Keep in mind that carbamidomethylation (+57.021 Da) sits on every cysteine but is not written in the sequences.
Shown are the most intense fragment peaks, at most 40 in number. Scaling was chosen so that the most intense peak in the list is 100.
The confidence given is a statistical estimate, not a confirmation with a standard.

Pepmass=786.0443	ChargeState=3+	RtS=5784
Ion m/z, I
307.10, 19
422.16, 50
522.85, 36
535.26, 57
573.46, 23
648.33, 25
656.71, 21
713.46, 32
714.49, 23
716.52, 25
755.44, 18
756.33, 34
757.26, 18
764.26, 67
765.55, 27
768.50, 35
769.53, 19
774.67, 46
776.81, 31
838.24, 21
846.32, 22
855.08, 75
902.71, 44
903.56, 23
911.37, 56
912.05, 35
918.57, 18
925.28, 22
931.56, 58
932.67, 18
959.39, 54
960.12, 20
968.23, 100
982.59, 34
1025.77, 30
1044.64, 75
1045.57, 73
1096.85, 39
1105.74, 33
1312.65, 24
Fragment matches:
m/z 307.10: y2 +CK
m/z 422.16: y3 +D
m/z 535.26: y4 +L
m/z 648.33: y5 +I
m/z 925.28: y7 +NY
m/z 982.59: y8 +G
m/z 1312.65: y11 +TDN
m/z 656.71: y11²⁺
m/z 931.56: b8
m/z 1044.64: b9 +I
m/z 522.85: b9²⁺
m/z 573.46: b10²⁺ +T
m/z 716.52: b13²⁺ +DNG
m/z 855.08: b15²⁺ +NY
m/z 911.37: b16²⁺ +I
m/z 968.23: b17²⁺ +L
m/z 1025.77: b18²⁺ +D
m/z 1105.74: b19²⁺ +C
m/z 902.71: b16-H2O²⁺
m/z 713.46: b6 or y12²⁺
m/z 1096.85: y9 or b19-H2O²⁺
m/z 932.67: b8 iso1
Peptide candidates:
- RVNEDVAFITDNGNYILDCK - confident, 99%
Mods: only the fixed ones | Molecular formula: C101H158N28O35S | Monoisotopic mass: 2355.1165 Da | Precursor mass error: -2.3 ppm | Intensity explained: 61% | Cleavages seen: 10 of 19 | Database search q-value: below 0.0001 | Organism: Staphylococcus aureus | Measured neutral mass: 2355.111 Da

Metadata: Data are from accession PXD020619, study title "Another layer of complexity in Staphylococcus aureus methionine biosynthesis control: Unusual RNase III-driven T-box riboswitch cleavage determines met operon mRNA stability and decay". Origin (species): Staphylococcus aureus subsp. aureus str. Newman. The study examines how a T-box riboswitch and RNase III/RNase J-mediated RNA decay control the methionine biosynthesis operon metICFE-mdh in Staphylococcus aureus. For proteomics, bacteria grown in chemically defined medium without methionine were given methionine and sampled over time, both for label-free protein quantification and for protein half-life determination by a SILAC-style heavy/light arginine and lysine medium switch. Conditions of this sample: strain: Newman; material: cells; medium: chemically defined medium without methionine; treatment: methionine addition after methionine deprivation; dose: 10 mM methionine; time: 240 min after methionine addition; method: Orbitrap Elite, label-free. Proteins were cut into peptides with trypsin. Fragmentation was carried out by CID. Fragment tolerance: 0.5 m/z.